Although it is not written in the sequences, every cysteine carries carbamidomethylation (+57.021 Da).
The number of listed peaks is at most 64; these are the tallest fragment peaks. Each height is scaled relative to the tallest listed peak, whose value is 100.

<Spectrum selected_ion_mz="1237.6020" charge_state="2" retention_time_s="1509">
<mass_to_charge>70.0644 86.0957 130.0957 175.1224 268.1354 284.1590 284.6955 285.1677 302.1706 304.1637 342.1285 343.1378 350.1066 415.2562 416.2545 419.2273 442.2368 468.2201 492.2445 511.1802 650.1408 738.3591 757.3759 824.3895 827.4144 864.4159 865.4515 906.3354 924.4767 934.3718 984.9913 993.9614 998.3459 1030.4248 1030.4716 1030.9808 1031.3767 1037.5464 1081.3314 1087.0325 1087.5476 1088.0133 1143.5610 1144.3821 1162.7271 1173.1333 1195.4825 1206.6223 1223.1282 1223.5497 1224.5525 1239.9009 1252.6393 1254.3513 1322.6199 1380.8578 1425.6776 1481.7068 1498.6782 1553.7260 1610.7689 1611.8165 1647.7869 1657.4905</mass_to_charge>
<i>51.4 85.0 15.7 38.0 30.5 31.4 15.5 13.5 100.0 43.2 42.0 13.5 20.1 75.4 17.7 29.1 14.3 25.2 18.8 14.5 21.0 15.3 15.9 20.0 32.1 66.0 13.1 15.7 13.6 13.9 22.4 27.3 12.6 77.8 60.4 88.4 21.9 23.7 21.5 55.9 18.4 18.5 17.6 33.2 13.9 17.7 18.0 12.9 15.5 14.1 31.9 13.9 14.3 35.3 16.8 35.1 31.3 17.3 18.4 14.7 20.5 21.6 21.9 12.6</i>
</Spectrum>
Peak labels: {"P immonium": 70.06, "L/I immonium": 86.10, "y1": 175.12, "b3-H2O": 284.16, "b3": 302.17, "y2": 304.16, "PED internal": 342.13, "b4": 415.26, "y4": 492.24, "b7-H2O": 738.36, "y14 2+": 824.39, "b8": 827.41, "y7": 864.42, "b9": 924.48, "y18 2+": 1030.47, "y18 2+ isotope": 1030.98, "b10": 1037.55, "y19 2+": 1087.03, "y20 2+": 1143.56, "y10": 1223.55, "y11": 1322.62, "b15": 1610.77, "y14": 1647.79}
Possible sequences:
- TSILPEDAPLDVTEEPFQTSER 99%
PTMs: none
Chemical formula: C107H168N26O41
Theoretical neutral mass: 2473.1860 Da
Precursor mass error: +1.4 ppm
Cleavages seen: 12 of 21
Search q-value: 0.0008
Observed mass: 2473.189 Da

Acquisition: Proteins were cut into peptides with trypsin. Note that fragmentation was by CID.